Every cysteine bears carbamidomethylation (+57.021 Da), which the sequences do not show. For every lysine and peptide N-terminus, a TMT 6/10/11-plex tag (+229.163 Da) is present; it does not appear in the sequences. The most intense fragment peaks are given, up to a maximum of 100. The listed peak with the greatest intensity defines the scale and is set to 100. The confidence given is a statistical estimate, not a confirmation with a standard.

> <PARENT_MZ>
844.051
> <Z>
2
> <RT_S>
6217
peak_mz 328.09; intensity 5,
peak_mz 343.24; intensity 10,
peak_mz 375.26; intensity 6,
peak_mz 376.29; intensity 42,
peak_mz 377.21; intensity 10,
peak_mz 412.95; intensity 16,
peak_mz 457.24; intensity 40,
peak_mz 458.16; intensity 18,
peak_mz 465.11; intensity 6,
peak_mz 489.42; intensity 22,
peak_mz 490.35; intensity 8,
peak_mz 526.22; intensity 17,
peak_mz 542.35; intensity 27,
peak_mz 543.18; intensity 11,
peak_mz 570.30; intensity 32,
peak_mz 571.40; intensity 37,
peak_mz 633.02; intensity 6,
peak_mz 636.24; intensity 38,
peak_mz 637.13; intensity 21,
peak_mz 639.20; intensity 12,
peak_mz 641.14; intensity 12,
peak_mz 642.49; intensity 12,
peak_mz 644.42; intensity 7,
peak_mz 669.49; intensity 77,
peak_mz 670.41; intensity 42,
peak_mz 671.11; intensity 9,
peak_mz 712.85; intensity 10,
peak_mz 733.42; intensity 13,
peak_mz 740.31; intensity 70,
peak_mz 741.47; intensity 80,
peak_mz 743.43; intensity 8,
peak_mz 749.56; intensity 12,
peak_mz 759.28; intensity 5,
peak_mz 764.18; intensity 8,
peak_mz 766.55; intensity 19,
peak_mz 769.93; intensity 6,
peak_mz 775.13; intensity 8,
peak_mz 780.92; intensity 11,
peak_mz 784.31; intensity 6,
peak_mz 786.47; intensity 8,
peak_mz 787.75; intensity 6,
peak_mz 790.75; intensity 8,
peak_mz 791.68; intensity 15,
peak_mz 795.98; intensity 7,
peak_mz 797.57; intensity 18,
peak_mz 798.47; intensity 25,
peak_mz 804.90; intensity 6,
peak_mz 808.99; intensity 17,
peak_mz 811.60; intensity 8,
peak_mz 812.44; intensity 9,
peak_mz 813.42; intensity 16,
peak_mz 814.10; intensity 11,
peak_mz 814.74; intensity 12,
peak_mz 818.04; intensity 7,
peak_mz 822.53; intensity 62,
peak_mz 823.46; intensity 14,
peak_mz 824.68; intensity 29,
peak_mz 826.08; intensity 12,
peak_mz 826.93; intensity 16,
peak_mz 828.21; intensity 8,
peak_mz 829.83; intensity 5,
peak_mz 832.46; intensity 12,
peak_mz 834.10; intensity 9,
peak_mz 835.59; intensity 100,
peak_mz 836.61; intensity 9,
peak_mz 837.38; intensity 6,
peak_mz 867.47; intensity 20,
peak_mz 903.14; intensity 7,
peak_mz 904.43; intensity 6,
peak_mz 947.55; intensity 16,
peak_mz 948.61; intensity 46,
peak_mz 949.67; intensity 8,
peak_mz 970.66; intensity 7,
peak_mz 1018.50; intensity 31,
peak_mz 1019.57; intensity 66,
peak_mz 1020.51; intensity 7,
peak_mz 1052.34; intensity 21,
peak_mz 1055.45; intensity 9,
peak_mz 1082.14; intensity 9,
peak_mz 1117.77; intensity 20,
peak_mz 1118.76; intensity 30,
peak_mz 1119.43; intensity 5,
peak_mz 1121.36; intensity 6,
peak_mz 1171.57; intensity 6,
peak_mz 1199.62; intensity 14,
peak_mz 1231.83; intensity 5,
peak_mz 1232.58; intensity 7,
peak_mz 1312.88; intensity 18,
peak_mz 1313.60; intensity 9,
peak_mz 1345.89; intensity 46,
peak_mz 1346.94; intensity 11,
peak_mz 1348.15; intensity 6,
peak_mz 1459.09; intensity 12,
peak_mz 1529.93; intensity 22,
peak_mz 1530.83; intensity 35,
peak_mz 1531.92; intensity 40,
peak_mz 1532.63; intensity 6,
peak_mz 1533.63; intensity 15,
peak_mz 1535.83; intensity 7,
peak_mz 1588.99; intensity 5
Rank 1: LNLVATPLFLK
ID confidence: confident
PTMs: only the fixed ones
Molecular formula: C76[13C]8H141N15[15N]2O18
Organism: Homo sapiens
Order not fixed by the main ion series: T6-P7
Assignments:
376.29	y1
489.42	y2
636.24	y3
749.56	y4
947.55	y6
1018.50	y7
1117.77	y8
343.24	b1
457.24	b2
570.30	b3
669.49	b4
740.31	b5
542.35	a3
377.21	y1 isotope
490.35	y2 isotope
637.13	y3 isotope
670.41	b4 isotope

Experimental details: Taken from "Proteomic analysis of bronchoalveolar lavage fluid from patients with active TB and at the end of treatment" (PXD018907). The sample comes from Homo sapiens. Recorded for this sample: material: bronchoalveolar lavage fluid supernatant; mixed groups: active TB pretreatment and end of treatment in one TMT set; extract: albumin and IgG depleted, C18 StageTip fractionated peptides; fraction: fraction 10. The peptides result from digestion with trypsin. Instrument = Orbitrap Fusion Lumos; fragmentation = CID. Fragments were measured at unit resolution, so match them within 0.5 m/z.